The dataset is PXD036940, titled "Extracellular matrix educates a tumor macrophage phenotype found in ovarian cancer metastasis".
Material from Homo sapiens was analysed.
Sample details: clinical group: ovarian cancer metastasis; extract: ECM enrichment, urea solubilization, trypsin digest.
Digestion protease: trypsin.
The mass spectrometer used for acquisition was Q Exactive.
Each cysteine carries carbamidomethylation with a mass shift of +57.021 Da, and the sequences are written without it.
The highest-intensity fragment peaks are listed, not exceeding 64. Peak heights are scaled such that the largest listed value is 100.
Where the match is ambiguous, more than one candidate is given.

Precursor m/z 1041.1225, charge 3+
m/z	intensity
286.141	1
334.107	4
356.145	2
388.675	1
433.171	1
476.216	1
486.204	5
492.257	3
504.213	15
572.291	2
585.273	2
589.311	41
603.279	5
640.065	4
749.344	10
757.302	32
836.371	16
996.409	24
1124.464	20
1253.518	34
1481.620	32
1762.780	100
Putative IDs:
#1 SMDVAVPEETGQDPALEVEQCSCPPGYR	90%
Modified residues: only the fixed ones; Molecular formula: C129H201N35O49S3; Error: -0.6 ppm; Backbone bonds with an ion: 13 of 27; Protein match: Basement membrane-specific heparan sulfate proteoglycan core protein (HSPG2, P98160); Protein positions: 1106-1133; Taxon: Homo sapiens; Neutral mass: 3120.346 Da; Cleavage: one end was not made by the enzyme; Order not fixed by the main ion series: S1-D3, P7-D13, P14-L16, E17-V18, P25-R28
Assignments:
286.141	1	int. DVA
334.107	4	b3
356.145	2	int. PEE
388.675	1	?
433.171	1	b4
476.216	1	a5
486.204	5	b5-H2O
492.257	3	y4
504.213	15	b5
572.291	2	y5-NH3
585.273	2	b6-H2O
589.311	41	y5
603.279	5	b6
640.065	4	?
749.344	10	y6
757.302	32	?
836.371	16	y7
996.409	24	y8
1124.464	20	y9
1253.518	34	y10
1481.620	32	y12
1762.780	100	y15